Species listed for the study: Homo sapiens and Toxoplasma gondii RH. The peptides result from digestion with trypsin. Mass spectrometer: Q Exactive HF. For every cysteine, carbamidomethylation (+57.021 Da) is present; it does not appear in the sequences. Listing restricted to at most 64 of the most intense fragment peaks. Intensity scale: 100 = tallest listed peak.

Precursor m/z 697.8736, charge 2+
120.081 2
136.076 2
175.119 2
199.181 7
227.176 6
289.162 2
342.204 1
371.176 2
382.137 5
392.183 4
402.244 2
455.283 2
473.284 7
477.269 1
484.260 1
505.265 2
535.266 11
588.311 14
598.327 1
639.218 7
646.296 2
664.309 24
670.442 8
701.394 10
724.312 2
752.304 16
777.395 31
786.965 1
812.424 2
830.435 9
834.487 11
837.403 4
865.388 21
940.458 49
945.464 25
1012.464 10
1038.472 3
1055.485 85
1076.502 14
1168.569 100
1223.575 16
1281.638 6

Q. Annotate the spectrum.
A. 175.119 (y1), 535.266 (y4), 664.309 (y5), 777.395 (y6), 940.458 (y7), 1055.485 (y8), 1168.569 (y9), 227.176 (b2), 455.283 (b4), 646.296 (y5-H2O), 199.181 (a2), 342.204 (internal LLD), 392.183 (internal LDY), 505.265 (internal LLDY), 136.076 (immonium Y)

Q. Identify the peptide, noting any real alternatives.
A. LLLDYLESCLR, 99%
Further peaks fit a co-eluting peptide: DHEPCIIFMDEIDAIGGR (3+, m/z 696.66): 289.162 (y3), 382.137 (b3), 402.244 (y4), 473.284 (y5), 588.311 (y6), 639.218 (b5), 701.394 (y7), 752.304 (b6), 830.435 (y8), 865.388 (b7), 945.464 (y9), 1012.464 (b8), 1076.502 (y10), 1223.575 (y11)